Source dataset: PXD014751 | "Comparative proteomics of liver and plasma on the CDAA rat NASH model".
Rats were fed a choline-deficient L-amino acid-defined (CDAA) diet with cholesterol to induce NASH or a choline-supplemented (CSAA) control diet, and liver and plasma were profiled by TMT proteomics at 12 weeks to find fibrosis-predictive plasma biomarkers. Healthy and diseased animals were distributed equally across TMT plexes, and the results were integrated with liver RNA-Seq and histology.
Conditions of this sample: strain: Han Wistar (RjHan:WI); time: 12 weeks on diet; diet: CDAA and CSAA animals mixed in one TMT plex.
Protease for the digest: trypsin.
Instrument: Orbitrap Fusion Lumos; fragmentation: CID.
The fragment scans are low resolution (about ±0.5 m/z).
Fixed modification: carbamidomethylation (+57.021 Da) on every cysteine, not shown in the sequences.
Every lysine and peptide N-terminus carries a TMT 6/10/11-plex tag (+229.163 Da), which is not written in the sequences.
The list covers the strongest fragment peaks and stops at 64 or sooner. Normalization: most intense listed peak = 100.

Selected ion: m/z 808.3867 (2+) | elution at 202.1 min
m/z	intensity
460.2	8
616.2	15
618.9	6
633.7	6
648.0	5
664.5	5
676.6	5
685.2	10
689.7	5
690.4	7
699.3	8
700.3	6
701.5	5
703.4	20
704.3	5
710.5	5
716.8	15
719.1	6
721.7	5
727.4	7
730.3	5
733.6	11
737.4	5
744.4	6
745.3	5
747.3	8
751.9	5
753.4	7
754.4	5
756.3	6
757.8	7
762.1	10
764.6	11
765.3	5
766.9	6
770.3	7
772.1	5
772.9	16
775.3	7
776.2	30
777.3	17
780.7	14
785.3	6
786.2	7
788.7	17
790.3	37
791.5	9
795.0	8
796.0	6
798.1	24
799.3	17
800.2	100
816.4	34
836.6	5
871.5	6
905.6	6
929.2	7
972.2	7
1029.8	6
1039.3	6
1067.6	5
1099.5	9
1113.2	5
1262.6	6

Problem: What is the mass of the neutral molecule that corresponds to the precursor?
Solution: First m/z − 1.00728, then × 2: 1614.759 Da.

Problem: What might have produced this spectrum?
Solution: DDGVSIPGEYTSF
Conf.: 98%

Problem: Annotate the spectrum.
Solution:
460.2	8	b2
616.2	15	b4
618.9	6	n/a
633.7	6	n/a
648.0	5	n/a
664.5	5	n/a
676.6	5	n/a
685.2	10	y6-H2O or b5-H2O
689.7	5	n/a
690.4	7	n/a
699.3	8	n/a
700.3	6	n/a
701.5	5	n/a
703.4	20	b5 or y6
704.3	5	n/a
710.5	5	n/a
716.8	15	n/a
719.1	6	n/a
721.7	5	n/a
727.4	7	n/a
730.3	5	n/a
733.6	11	n/a
737.4	5	n/a
744.4	6	n/a
745.3	5	n/a
747.3	8	n/a
751.9	5	n/a
753.4	7	n/a
754.4	5	n/a
756.3	6	n/a
757.8	7	n/a
762.1	10	n/a
764.6	11	n/a
765.3	5	n/a
766.9	6	n/a
770.3	7	n/a
772.1	5	n/a
772.9	16	n/a
775.3	7	n/a
776.2	30	n/a
777.3	17	n/a
780.7	14	n/a
785.3	6	n/a
786.2	7	n/a
788.7	17	n/a
790.3	37	n/a
791.5	9	n/a
795.0	8	n/a
796.0	6	n/a
798.1	24	n/a
799.3	17	n/a
800.2	100	y7
816.4	34	b6
836.6	5	n/a
871.5	6	n/a
905.6	6	n/a
929.2	7	n/a
972.2	7	n/a
1029.8	6	n/a
1039.3	6	n/a
1067.6	5	n/a
1099.5	9	y10 or b9
1113.2	5	n/a
1262.6	6	b10

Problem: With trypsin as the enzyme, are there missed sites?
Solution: No missed cleavages.

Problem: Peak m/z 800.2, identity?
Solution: m/z 800.2 is identified as y7, representing the last 7 residues (PGEYTSF), charge 1+.